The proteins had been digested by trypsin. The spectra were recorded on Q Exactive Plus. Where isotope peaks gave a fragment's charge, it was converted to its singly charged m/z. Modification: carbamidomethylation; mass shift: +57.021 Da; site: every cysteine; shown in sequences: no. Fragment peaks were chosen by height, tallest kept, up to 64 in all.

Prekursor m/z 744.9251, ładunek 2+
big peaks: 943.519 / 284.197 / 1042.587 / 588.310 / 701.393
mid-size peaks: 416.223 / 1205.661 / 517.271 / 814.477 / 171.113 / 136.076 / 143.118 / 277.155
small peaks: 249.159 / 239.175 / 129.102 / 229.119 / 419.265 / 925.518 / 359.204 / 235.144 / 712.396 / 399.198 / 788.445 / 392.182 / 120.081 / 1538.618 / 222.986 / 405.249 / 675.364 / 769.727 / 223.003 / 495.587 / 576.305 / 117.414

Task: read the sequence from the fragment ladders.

The precursor ion at m/z 744.9251 carries charge 2+, so its neutral mass is 1487.836 Da.

y series from the C-terminal end, starting value H2O + H+ (19.018):
y? 359.204: +340.186 = an open gap
y? 416.223: +57.019 = G
y? 517.271: +101.048 = T
y? 588.310: +71.039 = A
y? 701.393: +113.083 = L/I
y? 814.477: +113.084 = L/I
y? 943.519: +129.042 = E
y? 1042.587: +99.068 = V
y? 1205.661: +163.074 = Y
What remains between the final y ion and the whole peptide (MH+)? 283.18 = an open gap

Series: b; read from: N-terminus; start: a proton (1.007):
b2 171.113: +170.106 = a mass that would fit A + V, or G + L/I
b3 284.197: +113.084 = L/I
b? 675.364: +391.167 = an open gap
b? 788.445: +113.081 = L/I

So far the sequence reads <170.106>LYVELLATG<340.186>, with masses in place of the unread parts. Leu and Ile weigh the same, so both are written L.

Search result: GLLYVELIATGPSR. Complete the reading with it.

Gap 170.106 -> GL (170.106)
Gap 340.186 -> PSR (340.186)
The peptide's calculated mass is 1487.835 Da.

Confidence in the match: 0.99
Assignments:
  136.076 imm(Y)
  143.118 a2
  171.113 b2
  229.119 VE internal
  249.159 LY-CO internal
  277.155 LY internal
  284.197 b3
  359.204 y3
  392.182 YVE internal
  399.198 y4-NH3
  416.223 y4
  517.271 y5
  588.310 y6
  675.364 b6
  701.393 y7
  788.445 b7
  814.477 y8
  925.518 y9-H2O
  943.519 y9
  1042.587 y10
  1205.661 y11